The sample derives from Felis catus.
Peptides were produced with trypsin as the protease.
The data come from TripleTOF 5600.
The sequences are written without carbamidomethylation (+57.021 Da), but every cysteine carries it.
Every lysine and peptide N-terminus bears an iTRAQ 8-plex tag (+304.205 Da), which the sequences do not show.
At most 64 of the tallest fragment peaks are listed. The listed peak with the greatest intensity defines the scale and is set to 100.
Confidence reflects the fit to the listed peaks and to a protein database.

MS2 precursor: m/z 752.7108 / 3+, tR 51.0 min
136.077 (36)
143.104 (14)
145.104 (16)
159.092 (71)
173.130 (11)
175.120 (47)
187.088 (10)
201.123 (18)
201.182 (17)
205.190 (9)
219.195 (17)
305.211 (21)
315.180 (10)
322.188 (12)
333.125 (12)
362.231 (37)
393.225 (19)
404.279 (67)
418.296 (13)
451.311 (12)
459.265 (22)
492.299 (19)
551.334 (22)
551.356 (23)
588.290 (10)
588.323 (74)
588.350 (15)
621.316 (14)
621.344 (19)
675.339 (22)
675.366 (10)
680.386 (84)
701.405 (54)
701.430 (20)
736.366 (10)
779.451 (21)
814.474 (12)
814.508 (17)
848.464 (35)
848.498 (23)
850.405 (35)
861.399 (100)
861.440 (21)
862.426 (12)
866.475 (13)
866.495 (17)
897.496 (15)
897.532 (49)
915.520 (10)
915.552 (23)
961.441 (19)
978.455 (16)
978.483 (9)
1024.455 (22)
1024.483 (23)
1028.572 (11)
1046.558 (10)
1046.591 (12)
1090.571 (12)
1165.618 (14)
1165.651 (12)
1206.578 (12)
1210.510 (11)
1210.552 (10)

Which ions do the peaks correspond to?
{"y1 +R": 175.120, "y4 +ANV": 459.265, "y6 +SE": 675.339, "y8 +GE": 861.399, "y10 +W(+15.99)F": 1210.552, "b1 +G": 362.231, "b3 +PE": 588.323, "b4 +L": 701.405, "b5 +L": 814.508, "b6 +T": 915.552, "b7 +M": 1046.591, "b6-H2O": 897.532, "b7-H2O": 1028.572, "imm(W)": 159.092, "intact tag": 305.211}

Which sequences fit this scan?
GPELLTMW(+15.99)FGESEANVR (probable, 85%) / GPELLTM(+15.99)WFGESEANVR (unlikely, 10%)

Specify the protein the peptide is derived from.
Transitional endoplasmic reticulum ATPase (VCP, A0ABI7XMA1), residues 544 to 560.

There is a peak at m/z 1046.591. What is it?
mz=1046.591; ion=b7; description=the first 7 residues (GPELLTM), charge 1+

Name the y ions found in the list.
y1, y4, y6, y8 and y10.

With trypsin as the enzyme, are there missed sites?
None.